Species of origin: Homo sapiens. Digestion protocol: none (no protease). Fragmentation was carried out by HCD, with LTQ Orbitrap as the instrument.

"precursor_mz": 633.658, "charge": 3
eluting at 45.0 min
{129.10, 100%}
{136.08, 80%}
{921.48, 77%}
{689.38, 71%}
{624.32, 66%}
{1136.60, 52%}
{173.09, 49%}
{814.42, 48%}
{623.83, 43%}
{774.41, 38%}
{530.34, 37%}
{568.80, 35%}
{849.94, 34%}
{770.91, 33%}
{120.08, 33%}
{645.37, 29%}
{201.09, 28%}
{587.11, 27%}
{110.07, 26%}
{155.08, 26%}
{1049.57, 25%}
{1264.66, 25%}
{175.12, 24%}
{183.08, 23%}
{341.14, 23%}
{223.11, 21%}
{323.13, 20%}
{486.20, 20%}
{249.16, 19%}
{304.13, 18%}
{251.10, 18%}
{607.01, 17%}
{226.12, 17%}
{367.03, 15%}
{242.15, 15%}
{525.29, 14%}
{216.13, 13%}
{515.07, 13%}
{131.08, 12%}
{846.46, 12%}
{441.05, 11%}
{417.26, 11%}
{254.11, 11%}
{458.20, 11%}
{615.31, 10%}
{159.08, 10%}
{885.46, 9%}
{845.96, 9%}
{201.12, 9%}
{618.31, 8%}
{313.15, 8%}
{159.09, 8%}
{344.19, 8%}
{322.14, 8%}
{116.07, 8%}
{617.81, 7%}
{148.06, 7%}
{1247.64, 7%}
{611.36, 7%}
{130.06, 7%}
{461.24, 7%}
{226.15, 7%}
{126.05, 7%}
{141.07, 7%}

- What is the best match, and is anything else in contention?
  EAASYIQSKFEDLNKR
Confidence: firm, 99%

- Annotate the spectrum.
  immonium F 120.08, int. AS-CO 131.08, immonium Y 136.08, int. AS-H2O 141.07, int. AS 159.08, a2 173.09, y1 175.12, b2-H2O 183.08, b2 201.09, int. SK 216.13, int. SY-CO 223.11, int. IQ 242.15, int. SY 251.10, b3-H2O 254.11, int. ASY-H2O 304.13, int. ASY 322.14, b4-H2O 341.14, int. QSK 344.19, y3 417.26, y7²⁺ 461.24, y8²⁺ 525.29, y4 530.34, y9²⁺ 568.80, y10-H2O²⁺ 623.83, y10-NH3²⁺ 624.32, y5 645.37, y11²⁺ 689.38, y12²⁺ 770.91, y6 774.41, y13²⁺ 814.42, y14²⁺ 849.94, y15²⁺ 885.46, y7 921.48, y8 1049.57, y9 1136.60, y10-NH3 1247.64, y10 1264.66

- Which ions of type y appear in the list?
  y1, y3, y4, y5, y6, y7, y8, y9, y10, y11, y12, y13, y14 and y15.

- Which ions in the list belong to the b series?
  b2.

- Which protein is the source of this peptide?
  Guanine nucleotide-binding protein G(i) subunit alpha-2 (GNAI2, P04899), residues 299 to 314.

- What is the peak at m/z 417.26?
  The peak at m/z 417.26 is assigned to y3, which represents the last 3 residues (NKR), charge 1+.